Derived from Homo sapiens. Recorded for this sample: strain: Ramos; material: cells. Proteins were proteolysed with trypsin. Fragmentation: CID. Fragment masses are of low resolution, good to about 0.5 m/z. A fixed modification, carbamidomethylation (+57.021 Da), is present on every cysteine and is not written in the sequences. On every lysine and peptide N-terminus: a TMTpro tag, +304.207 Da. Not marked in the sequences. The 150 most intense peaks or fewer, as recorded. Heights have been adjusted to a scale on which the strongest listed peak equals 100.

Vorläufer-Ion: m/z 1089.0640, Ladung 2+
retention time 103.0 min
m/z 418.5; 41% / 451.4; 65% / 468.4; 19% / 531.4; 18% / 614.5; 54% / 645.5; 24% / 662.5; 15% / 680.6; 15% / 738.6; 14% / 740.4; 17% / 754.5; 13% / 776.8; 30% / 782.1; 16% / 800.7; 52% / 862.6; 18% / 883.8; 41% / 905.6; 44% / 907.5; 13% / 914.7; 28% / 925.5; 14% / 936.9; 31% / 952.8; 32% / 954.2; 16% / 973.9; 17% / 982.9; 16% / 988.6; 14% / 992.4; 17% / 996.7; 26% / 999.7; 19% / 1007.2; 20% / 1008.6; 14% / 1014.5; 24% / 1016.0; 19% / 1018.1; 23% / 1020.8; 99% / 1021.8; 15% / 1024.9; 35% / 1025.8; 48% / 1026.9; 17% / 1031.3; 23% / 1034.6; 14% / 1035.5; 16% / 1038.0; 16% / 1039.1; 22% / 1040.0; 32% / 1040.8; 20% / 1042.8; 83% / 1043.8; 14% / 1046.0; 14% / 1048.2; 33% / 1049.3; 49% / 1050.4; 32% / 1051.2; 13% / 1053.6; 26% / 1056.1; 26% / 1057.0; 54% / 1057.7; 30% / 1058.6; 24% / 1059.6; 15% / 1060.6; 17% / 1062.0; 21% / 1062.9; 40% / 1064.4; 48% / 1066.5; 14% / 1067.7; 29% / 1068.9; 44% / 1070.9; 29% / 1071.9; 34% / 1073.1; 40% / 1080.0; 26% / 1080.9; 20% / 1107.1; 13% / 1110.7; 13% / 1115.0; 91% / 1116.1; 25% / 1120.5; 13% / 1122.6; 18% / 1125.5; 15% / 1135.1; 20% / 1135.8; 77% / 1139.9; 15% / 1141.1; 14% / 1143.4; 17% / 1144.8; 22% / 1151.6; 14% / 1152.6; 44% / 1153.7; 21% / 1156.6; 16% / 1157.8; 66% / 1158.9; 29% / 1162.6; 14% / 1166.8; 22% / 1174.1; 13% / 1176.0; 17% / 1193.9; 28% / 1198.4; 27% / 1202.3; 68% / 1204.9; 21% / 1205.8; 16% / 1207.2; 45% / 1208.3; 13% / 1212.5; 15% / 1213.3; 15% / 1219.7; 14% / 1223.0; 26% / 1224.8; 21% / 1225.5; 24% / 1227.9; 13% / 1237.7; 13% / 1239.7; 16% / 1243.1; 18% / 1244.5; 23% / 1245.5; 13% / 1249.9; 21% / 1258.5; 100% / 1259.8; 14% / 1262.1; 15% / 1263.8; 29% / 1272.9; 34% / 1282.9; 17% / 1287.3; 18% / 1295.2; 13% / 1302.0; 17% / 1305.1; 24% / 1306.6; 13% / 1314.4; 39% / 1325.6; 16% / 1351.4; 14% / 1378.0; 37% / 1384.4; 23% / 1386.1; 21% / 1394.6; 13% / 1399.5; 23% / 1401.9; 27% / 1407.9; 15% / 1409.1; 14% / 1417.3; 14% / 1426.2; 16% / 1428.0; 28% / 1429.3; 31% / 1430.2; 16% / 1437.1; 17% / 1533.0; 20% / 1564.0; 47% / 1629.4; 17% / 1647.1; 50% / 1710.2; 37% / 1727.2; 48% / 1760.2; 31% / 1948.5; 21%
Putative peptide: ILNMEDDQNWYK
How sure: 99%
Mods: only the fixed ones | Molecular formula: C85[13C]14H151N19[15N]4O29S | Calculated monoisotopic mass: 2176.1120 Da | Matched intensity: 27% | Bonds covered: 11 of 11 | Neutral mass: 2176.113 Da | Residues whose order the peaks leave open: none
Assignments: b1 at 418.5 | y1 at 451.4 | b2 at 531.4 | y2 at 614.5 | b3 at 645.5 | b4 at 776.8 | y3 at 800.7 | b5 at 905.6 | y4 at 914.7 | b6 at 1020.8 | b6 13C at 1021.8 | y5-H2O at 1024.9 | y5 at 1042.8 | y5 13C at 1043.8 | b7 at 1135.8 | y6 at 1157.8 | y6 13C at 1158.9 | b8 at 1263.8 | y7 at 1272.9 | b9 at 1378.0 | y8 at 1401.9 | y9 at 1533.0 | b10 at 1564.0 | y10 at 1647.1 | y11 at 1760.2